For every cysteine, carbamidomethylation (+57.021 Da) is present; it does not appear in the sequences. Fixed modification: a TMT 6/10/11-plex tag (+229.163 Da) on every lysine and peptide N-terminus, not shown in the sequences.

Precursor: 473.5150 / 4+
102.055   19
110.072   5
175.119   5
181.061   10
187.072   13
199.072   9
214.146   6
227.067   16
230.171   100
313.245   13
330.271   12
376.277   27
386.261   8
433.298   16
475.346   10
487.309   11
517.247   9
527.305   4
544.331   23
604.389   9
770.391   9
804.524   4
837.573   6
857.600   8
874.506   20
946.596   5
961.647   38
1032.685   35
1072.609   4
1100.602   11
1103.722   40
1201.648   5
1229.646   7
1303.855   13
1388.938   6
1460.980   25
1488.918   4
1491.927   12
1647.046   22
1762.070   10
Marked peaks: 376.277 [y1 +K] | 433.298 [y2 +G] | 517.247 [b3 +DGD] | 874.506 [b4 +K] | 1100.602 [b6 +PE] | 1229.646 [b7 +E] | 544.331 [y3-NH3] | 1072.609 [a6] | 1201.648 [a7] | 102.055 [imm. E] | 230.171 [cleaved tag]
Peptide call: DGDKPEETQGK (99%)
PTMs: only the fixed ones
Molecular formula: C72[13C]12H138N17[15N]3O28
Calculated monoisotopic mass: 1890.0303 Da
Share of listed intensity explained: 40%
Backbone bonds with an ion: 6 of 10
Source protein: Neutral alpha-glucosidase AB (GANAB, Q14697)
Residues: 207-217
Species: Homo sapiens
Stretches of unproven order: D1-D3, P5-E6, T8-Q9

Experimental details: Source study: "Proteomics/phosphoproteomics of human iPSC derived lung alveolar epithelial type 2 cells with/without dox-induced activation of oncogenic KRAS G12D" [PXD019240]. Sampled organism(s): Homo sapiens. Sample conditions: strain: iPSC line with NKX2-1 GFP and SFTPC tdTomato reporters; material: iPSC-derived alveolar epithelial type 2 cells; genotype: doxycycline-inducible KRAS G12D in AAVS1; extract: whole proteome; tmt mix: doxycycline vs vehicle. Protease for the digest: trypsin. The data come from Q Exactive HF-X. Peaks come from MaxQuant's processed lists, in which most multiply charged fragments are given as 1+.